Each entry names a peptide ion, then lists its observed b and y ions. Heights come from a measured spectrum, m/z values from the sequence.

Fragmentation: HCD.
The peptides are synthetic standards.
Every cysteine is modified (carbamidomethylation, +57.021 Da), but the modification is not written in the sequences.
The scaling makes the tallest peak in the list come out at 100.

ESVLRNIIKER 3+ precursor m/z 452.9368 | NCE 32
175.12 26 y(1)
216.63 5 y(3)(2+)
217.08 6 b(2)
273.17 7 y(4)(2+)
304.16 18 y(2)
329.72 2 y(5)(2+)
386.74 2 y(6)(2+)
432.26 100 y(3)
464.79 27 y(7)(2+)
521.33 57 y(8)(2+)
527.32 2 b(9)(2+)
545.34 59 y(4)
570.86 61 y(9)(2+)
585.34 2 b(5)
614.38 72 y(10)(2+)
658.42 5 y(5)
699.38 11 b(6)
772.47 8 y(6)
812.46 7 b(7)
925.55 1 b(8)
1053.64 2 b(9)

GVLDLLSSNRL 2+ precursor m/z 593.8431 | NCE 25
157.10 14 b(2)
270.18 13 b(3)
288.20 2 y(2)
385.21 28 b(4)
401.74 3 y(7)(2+)
402.25 8 y(3)
489.28 26 y(4)
498.29 33 b(5)
515.80 15 y(9)(2+)
528.30 6 b(10)(2+)
576.31 100 y(5)
611.38 19 b(6)
689.39 65 y(6)
698.41 5 b(7)
802.48 20 y(7)
899.48 2 b(9)
917.51 30 y(8)
1030.59 11 y(9)

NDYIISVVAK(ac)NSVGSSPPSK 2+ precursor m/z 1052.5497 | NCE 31
230.08 17 b(2)
331.20 7 y(3)
393.14 88 b(3)
428.25 100 y(4)
506.22 43 b(4)
515.28 11 y(5)
602.31 14 y(6)
619.31 13 b(5)
659.34 31 y(7)
758.40 7 y(8)
845.44 13 y(9)
959.48 24 y(10)
1129.58 17 y(11)
1200.62 29 y(12)
1299.69 36 y(13)
1398.76 4 y(14)
1485.79 25 y(15)
1598.87 11 y(16)

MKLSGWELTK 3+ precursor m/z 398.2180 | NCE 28
147.11 86 y(1)
181.13 4 y(3)(2+)
248.16 82 y(2)
260.14 13 b(2)
338.69 12 y(5)(2+)
352.18 5 b(6)(2+)
361.24 79 y(3)
367.20 2 y(6)(2+)
373.23 9 b(3)
460.26 5 b(4)
490.29 100 y(4)
517.28 11 b(5)
531.30 53 y(9)(2+)
676.37 14 y(5)
733.39 12 y(6)
820.42 31 y(7)
832.40 8 b(7)
933.50 11 y(8)

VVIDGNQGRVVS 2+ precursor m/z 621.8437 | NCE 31
106.05 3 y(1)
199.14 100 b(2)
205.12 9 y(2)
312.23 8 b(3)
427.26 4 b(4)
460.29 2 y(4)
470.25 16 b(9)(2+)
517.31 20 y(5)
519.79 8 b(10)(2+)
522.78 11 y(10)(2+)
572.31 1 y(11)(2+)
598.32 1 b(6)
645.37 11 y(6)
726.38 1 b(7)
759.41 8 y(7)
816.43 54 y(8)
931.46 84 y(9)
939.50 15 b(9)
1038.57 9 b(10)
1044.54 91 y(10)
1143.61 7 y(11)

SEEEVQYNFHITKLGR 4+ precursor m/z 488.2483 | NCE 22
217.08 60 b(2)
344.23 3 y(6)(2+)
346.12 10 b(3)
412.76 6 y(7)(2+)
416.90 16 y(10)(3+)
459.59 14 y(11)(3+)
475.17 19 b(4)
486.29 17 y(8)(2+)
492.61 18 y(12)(3+)
535.62 10 y(13)(3+)
543.31 38 y(9)(2+)
574.24 14 b(5)
574.37 3 y(5)
578.64 66 y(14)(3+)
621.65 5 y(15)(3+)
624.85 100 y(10)(2+)
688.88 27 y(11)(2+)
702.29 9 b(6)
738.41 14 y(12)(2+)
802.93 3 y(13)(2+)

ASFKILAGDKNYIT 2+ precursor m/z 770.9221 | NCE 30
120.07 8 y(1)
159.08 10 b(2)
233.15 21 y(2)
306.14 7 b(3)
396.21 3 y(3)
434.24 42 b(4)
516.30 4 b(10)(2+)
547.32 100 b(5)
573.32 35 b(11)(2+)
618.35 22 y(11)(2+)
638.35 9 y(5)
654.85 81 b(12)(2+)
660.41 57 b(6)
711.39 38 b(13)(2+)
731.45 46 b(7)
753.38 10 y(6)
788.47 7 b(8)
810.40 25 y(7)
881.44 34 y(8)
903.49 23 b(9)
994.52 41 y(9)
1031.59 17 b(10)
1107.60 22 y(10)
1145.63 8 b(11)
1235.70 4 y(11)
1308.69 18 b(12)

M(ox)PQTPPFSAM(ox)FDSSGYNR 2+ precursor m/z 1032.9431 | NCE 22
175.12 1 y(1)
245.10 7 b(2)
289.16 3 y(2)
373.15 14 b(3)
474.20 68 b(4)
509.25 3 y(4)
571.25 2 b(5)
596.28 4 y(5)
683.31 12 y(6)
796.35 88 y(14)(2+)
798.34 4 y(7)
815.38 5 b(7)
846.87 11 y(15)(2+)
902.41 6 b(8)
910.90 32 y(16)(2+)
945.41 6 y(8)
959.43 11 y(17)(2+)
973.44 3 b(9)
1092.44 6 y(9)
1120.48 1 b(10)
1163.48 10 y(10)
1250.51 13 y(11)
1382.58 4 b(12)
1397.58 1 y(12)
1494.63 9 y(13)
1591.68 100 y(14)
1692.73 14 y(15)
1820.79 3 y(16)

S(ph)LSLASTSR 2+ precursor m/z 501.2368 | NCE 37
175.12 16 y(1)
262.15 5 y(2)
281.09 8 b(2)
363.20 25 y(3)
368.12 4 b(3)
450.23 37 y(4)
521.27 100 y(5)
634.35 28 y(6)
721.38 28 y(7)

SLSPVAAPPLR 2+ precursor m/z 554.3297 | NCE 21
201.12 8 b(2)
288.16 10 b(3)
362.23 1 y(7)(2+)
410.76 100 y(8)(2+)
454.27 54 y(9)(2+)
482.31 28 y(4)
484.28 4 b(5)
553.35 16 y(5)
555.31 8 b(6)
624.38 18 y(6)
626.35 8 b(7)
723.45 4 y(7)
820.50 18 y(8)
907.54 8 y(9)

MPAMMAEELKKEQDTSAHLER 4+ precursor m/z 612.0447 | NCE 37
175.12 60 y(1)
229.10 10 b(2)
277.66 46 y(4)(2+)
300.14 100 b(3)
304.16 25 y(2)
313.17 8 y(5)(2+)
407.21 25 y(7)(2+)
417.25 46 y(3)
431.18 10 b(4)
554.30 60 y(4)
561.96 12 y(14)(3+)
593.28 12 y(10)(2+)
625.34 35 y(5)
628.65 13 y(16)(3+)
657.33 58 y(11)(2+)
672.33 35 y(17)(3+)
712.37 48 y(6)
716.01 37 y(18)(3+)
721.37 58 y(12)(2+)
739.69 12 y(19)(3+)
777.92 40 y(13)(2+)
813.42 65 y(7)
842.44 27 y(14)(2+)
906.96 31 y(15)(2+)
928.45 35 y(8)
942.48 85 y(16)(2+)
1008.00 63 y(17)(2+)
1056.51 40 y(9)
1073.52 12 y(18)(2+)
1109.04 12 y(19)(2+)
1185.55 62 y(10)
1313.64 48 y(11)

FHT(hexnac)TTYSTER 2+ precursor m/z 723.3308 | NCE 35
175.12 15 y(1)
285.13 100 b(2)
492.24 5 y(4)
655.30 7 y(5)
756.35 13 y(6)
857.40 36 y(7)
1161.53 2 y(8)